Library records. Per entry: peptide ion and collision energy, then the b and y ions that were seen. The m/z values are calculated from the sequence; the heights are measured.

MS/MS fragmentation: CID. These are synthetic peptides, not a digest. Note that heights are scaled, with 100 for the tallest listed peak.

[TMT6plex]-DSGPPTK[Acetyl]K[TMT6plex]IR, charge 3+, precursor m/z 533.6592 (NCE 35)
- 175.12 (9) = y1;
- 288.20 (2) = y2;
- 323.23 (1) = y3²⁺;
- 345.20 (24) = b1;
- 408.29 (4) = y4²⁺;
- 432.23 (28) = b2;
- 458.81 (3) = y5²⁺;
- 477.76 (3) = b7²⁺;
- 489.25 (40) = b3;
- 507.34 (6) = y6²⁺;
- 555.86 (19) = y7²⁺;
- 584.37 (16) = y8²⁺;
- 586.30 (6) = b4;
- 627.89 (100) = y9²⁺;
- 645.46 (4) = y3;
- 656.39 (56) = b8²⁺;
- 683.36 (1) = b5;
- 712.93 (69) = b9²⁺;
- 784.40 (5) = b6;
- 815.57 (2) = y4;
- 916.61 (2) = y5;
- 954.51 (4) = b7;
- 1013.67 (3) = y6

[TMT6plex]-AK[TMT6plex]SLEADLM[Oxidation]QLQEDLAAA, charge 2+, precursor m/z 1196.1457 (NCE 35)
- 658.47 (3) = b2;
- 717.34 (3) = y7;
- 745.50 (2) = b3;
- 781.44 (7) = b10²⁺;
- 830.43 (3) = y8;
- 837.98 (9) = b11²⁺;
- 858.58 (3) = b4;
- 902.01 (7) = b12²⁺;
- 966.53 (18) = b13²⁺;
- 987.62 (9) = b5;
- 1024.04 (76) = b14²⁺;
- 1046.05 (1) = y17²⁺;
- 1058.66 (8) = b6;
- 1080.58 (64) = b15²⁺;
- 1105.52 (2) = y10;
- 1116.10 (100) = b16²⁺;
- 1151.62 (81) = b17²⁺;
- 1173.69 (21) = b7;
- 1286.77 (7) = b8;
- 1404.67 (1) = y13;
- 1433.81 (4) = b9;
- 1561.87 (4) = b10;
- 1674.95 (6) = b11;
- 1803.01 (1) = b12

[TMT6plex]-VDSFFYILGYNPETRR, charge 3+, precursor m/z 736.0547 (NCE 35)
- 216.64 (4) = y3²⁺;
- 329.24 (9) = b1;
- 386.71 (4) = y6²⁺;
- 432.27 (5) = y3;
- 444.27 (21) = b2;
- 468.24 (9) = y7²⁺;
- 496.75 (7) = y8²⁺;
- 531.30 (5) = b3;
- 553.29 (7) = y9²⁺;
- 561.31 (2) = y4;
- 609.83 (4) = y10²⁺;
- 658.36 (14) = y5;
- 678.37 (30) = b4;
- 691.36 (12) = y11²⁺;
- 764.90 (4) = y12²⁺;
- 772.41 (7) = y6;
- 825.43 (70) = b5;
- 838.43 (5) = y13²⁺;
- 881.95 (100) = y14²⁺;
- 935.47 (5) = y7;
- 939.46 (32) = y15²⁺;
- 988.50 (98) = b6;
- 992.49 (12) = y8;
- 1016.52 (59) = b15²⁺;
- 1101.58 (29) = b7;
- 1105.57 (5) = y9;
- 1214.67 (7) = b8;
- 1271.69 (11) = b9;
- 1434.75 (2) = b10;
- 1548.79 (2) = b11

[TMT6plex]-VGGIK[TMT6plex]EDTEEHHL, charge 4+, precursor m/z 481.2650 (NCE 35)
- 203.61 (2) = y3²⁺;
- 268.13 (2) = y4²⁺;
- 269.16 (5) = y2;
- 329.24 (1) = b1;
- 332.66 (1) = y5²⁺;
- 383.18 (19) = y6²⁺;
- 386.26 (6) = b2;
- 406.22 (7) = y3;
- 440.69 (10) = y7²⁺;
- 443.28 (29) = b3;
- 457.32 (100) = b5²⁺;
- 505.21 (3) = y8²⁺;
- 521.84 (37) = b6²⁺;
- 535.26 (14) = y4;
- 551.97 (5) = b11³⁺;
- 556.37 (6) = b4;
- 579.35 (74) = b7²⁺;
- 597.65 (14) = b12³⁺;
- 629.87 (17) = b8²⁺;
- 664.30 (14) = y5;
- 683.84 (10) = y9²⁺;
- 694.40 (13) = b9²⁺;
- 758.92 (4) = b10²⁺;
- 765.35 (10) = y6;
- 827.45 (4) = b11²⁺;
- 880.38 (5) = y7;
- 1009.42 (2) = y8

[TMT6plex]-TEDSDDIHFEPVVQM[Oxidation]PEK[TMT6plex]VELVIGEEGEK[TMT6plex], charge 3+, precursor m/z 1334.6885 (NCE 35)
- 562.34 (17) = y3;
- 575.29 (28) = b3;
- 645.30 (6) = b9²⁺;
- 691.38 (6) = y4;
- 709.82 (11) = b10²⁺;
- 777.35 (33) = b5;
- 807.88 (11) = b12²⁺;
- 820.42 (11) = y5;
- 857.41 (11) = b13²⁺;
- 877.45 (39) = y6;
- 892.37 (72) = b6;
- 894.53 (17) = y12²⁺;
- 990.53 (33) = y7;
- 994.96 (6) = b15²⁺;
- 1005.46 (28) = b7;
- 1007.58 (39) = y14²⁺;
- 1043.49 (17) = b16²⁺;
- 1081.09 (22) = y15²⁺;
- 1089.60 (28) = y8;
- 1108.01 (22) = b17²⁺;
- 1142.52 (28) = b8;
- 1145.12 (28) = y16²⁺;
- 1194.66 (28) = y17²⁺;
- 1202.68 (22) = y9;
- 1244.19 (22) = y18²⁺;
- 1286.64 (89) = b18²⁺;
- 1289.58 (56) = b9;
- 1292.72 (100) = y19²⁺;
- 1357.24 (17) = y20²⁺;
- 1400.69 (22) = b20²⁺;
- 1418.63 (56) = b10;
- 1430.79 (39) = y11;
- 1457.23 (17) = b21²⁺;
- 1499.30 (33) = y22²⁺;
- 1506.77 (17) = b22²⁺;
- 1515.68 (17) = b11;
- 1555.85 (78) = y23²⁺;
- 1563.31 (39) = b23²⁺;
- 1591.82 (17) = b24²⁺;
- 1613.36 (44) = y24²⁺;
- 1614.75 (28) = b12;
- 1656.34 (11) = b25²⁺;
- 1670.87 (6) = y25²⁺;
- 1714.39 (44) = y26²⁺;
- 1720.86 (22) = b26²⁺;
- 1749.37 (11) = b27²⁺;
- 1771.90 (6) = y27²⁺;
- 1788.05 (11) = y12;
- 1813.89 (22) = b28²⁺;
- 1841.88 (17) = b14;
- 1988.91 (6) = b15

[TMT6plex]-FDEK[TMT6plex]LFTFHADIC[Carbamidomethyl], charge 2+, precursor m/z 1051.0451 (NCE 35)
- 377.24 (2) = b1;
- 492.27 (6) = b2;
- 615.26 (3) = y5;
- 619.86 (2) = b6²⁺;
- 621.31 (2) = b3;
- 670.39 (3) = b7²⁺;
- 743.92 (7) = b8²⁺;
- 762.32 (3) = y6;
- 805.42 (1) = y11²⁺;
- 812.45 (21) = b9²⁺;
- 847.97 (18) = b10²⁺;
- 863.37 (5) = y7;
- 905.48 (100) = b11²⁺;
- 962.02 (33) = b12²⁺;
- 978.57 (5) = b4;
- 1010.44 (8) = y8;
- 1091.65 (3) = b5;
- 1123.52 (1) = y9;
- 1238.72 (6) = b6;
- 1339.77 (2) = b7;
- 1480.78 (2) = y10;
- 1486.83 (5) = b8;
- 1609.82 (3) = y11

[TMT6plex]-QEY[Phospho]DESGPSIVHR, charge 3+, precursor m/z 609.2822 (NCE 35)
- 175.12 (9) = y1;
- 262.67 (3) = y4²⁺;
- 306.18 (3) = y5²⁺;
- 312.18 (24) = y2;
- 354.71 (100) = y6²⁺;
- 358.23 (10) = b1;
- 383.22 (52) = y7²⁺;
- 411.25 (57) = y3;
- 426.74 (52) = y8²⁺;
- 487.27 (26) = b2;
- 491.26 (30) = y9²⁺;
- 524.33 (34) = y4;
- 548.77 (8) = y10²⁺;
- 670.29 (6) = y11²⁺;
- 708.42 (49) = y6;
- 730.30 (24) = b3;
- 734.81 (3) = y12²⁺;
- 765.44 (34) = y7;
- 826.36 (42) = b12²⁺;
- 845.33 (51) = b4;
- 852.47 (14) = y8;
- 974.37 (41) = b5;
- 981.51 (3) = y9;
- 1061.40 (22) = b6;
- 1118.42 (24) = b7;
- 1514.66 (2) = b11

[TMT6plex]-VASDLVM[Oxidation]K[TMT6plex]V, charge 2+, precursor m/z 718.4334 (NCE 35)
- 329.24 (20) = b1;
- 602.33 (100) = b4;
- 659.89 (60) = b8²⁺;
- 814.49 (20) = b6;
- 834.53 (40) = y5;
- 1107.63 (20) = y8

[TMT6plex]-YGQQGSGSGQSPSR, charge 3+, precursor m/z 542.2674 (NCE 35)
- 175.12 (6) = y1;
- 359.20 (60) = y3;
- 431.70 (3) = y9²⁺;
- 446.24 (86) = y4;
- 450.26 (43) = b2;
- 460.22 (23) = y10²⁺;
- 524.24 (100) = y11²⁺;
- 574.29 (20) = y5;
- 578.31 (31) = b3;
- 616.78 (6) = y13²⁺;
- 631.32 (63) = y6;
- 706.37 (20) = b4;
- 718.35 (23) = y7;
- 775.37 (49) = y8;
- 850.43 (6) = b6;
- 862.40 (29) = y9;
- 919.42 (29) = y10

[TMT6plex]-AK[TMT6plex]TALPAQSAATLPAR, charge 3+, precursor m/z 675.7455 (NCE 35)
- 301.21 (1) = b1;
- 329.74 (3) = b2²⁺;
- 343.21 (7) = y3;
- 380.26 (19) = b3²⁺;
- 393.73 (6) = y8²⁺;
- 415.78 (75) = b4²⁺;
- 456.29 (5) = y4;
- 457.76 (2) = y9²⁺;
- 472.32 (100) = b5²⁺;
- 520.85 (7) = b6²⁺;
- 541.80 (11) = y11²⁺;
- 556.37 (21) = b7²⁺;
- 557.34 (17) = y5;
- 598.34 (3) = y12²⁺;
- 620.39 (21) = b8²⁺;
- 628.38 (20) = y6;
- 658.47 (1) = b2;
- 663.91 (5) = b9²⁺;
- 699.41 (29) = y7;
- 734.95 (17) = b11²⁺;
- 759.51 (3) = b3;
- 785.47 (8) = b12²⁺;
- 786.45 (38) = y8;
- 830.55 (11) = b4;
- 842.01 (3) = b13²⁺;
- 863.01 (4) = y15²⁺;
- 914.51 (14) = y9;
- 926.06 (3) = b15²⁺;
- 943.63 (33) = b5;
- 985.54 (8) = y10;
- 1082.60 (50) = y11;
- 1111.72 (3) = b7;
- 1195.68 (4) = y12;
- 1266.72 (1) = y13

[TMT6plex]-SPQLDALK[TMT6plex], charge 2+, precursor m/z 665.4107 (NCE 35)
- 317.20 (30) = b1;
- 376.28 (27) = y1;
- 489.36 (14) = y2;
- 507.31 (10) = y7²⁺;
- 542.31 (12) = b3;
- 560.40 (100) = y3;
- 655.40 (9) = b4;
- 675.42 (19) = y4;
- 770.42 (94) = b5;
- 788.51 (19) = y5;
- 841.46 (13) = b6;
- 916.57 (3) = y6;
- 954.55 (17) = b7;
- 1013.62 (85) = y7

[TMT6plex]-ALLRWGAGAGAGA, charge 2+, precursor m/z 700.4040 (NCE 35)
- 218.11 (1) = y3;
- 275.14 (2) = y4;
- 301.21 (18) = b1;
- 346.17 (2) = y5;
- 403.19 (4) = y6;
- 414.29 (29) = b2;
- 437.22 (2) = y10²⁺;
- 463.79 (5) = b6²⁺;
- 474.23 (1) = y7;
- 493.76 (2) = y11²⁺;
- 499.31 (13) = b7²⁺;
- 527.38 (35) = b3;
- 531.25 (3) = y8;
- 550.30 (5) = y12²⁺;
- 563.34 (23) = b9²⁺;
- 591.85 (69) = b10²⁺;
- 627.37 (69) = b11²⁺;
- 655.88 (100) = b12²⁺;
- 683.48 (29) = b4;
- 717.33 (6) = y9;
- 869.56 (4) = b5;
- 873.43 (12) = y10;
- 926.58 (8) = b6;
- 986.52 (20) = y11;
- 997.61 (7) = b7;
- 1054.64 (4) = b8;
- 1099.60 (24) = y12;
- 1125.67 (5) = b9;
- 1182.69 (4) = b10;
- 1253.73 (2) = b11

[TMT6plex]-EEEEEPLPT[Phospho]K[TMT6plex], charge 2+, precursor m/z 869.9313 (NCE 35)
- 359.21 (7) = b1;
- 376.28 (45) = y1;
- 488.26 (16) = b2;
- 497.26 (2) = y6²⁺;
- 557.29 (11) = y2;
- 617.30 (19) = b3;
- 626.31 (2) = y8²⁺;
- 654.34 (30) = y3;
- 690.83 (3) = y9²⁺;
- 746.34 (44) = b4;
- 767.43 (23) = y4;
- 875.38 (54) = b5;
- 972.44 (6) = b6;
- 1085.52 (100) = b7;
- 1122.56 (3) = y7;
- 1182.57 (3) = b8;
- 1251.61 (1) = y8;
- 1363.59 (2) = b9;
- 1380.65 (2) = y9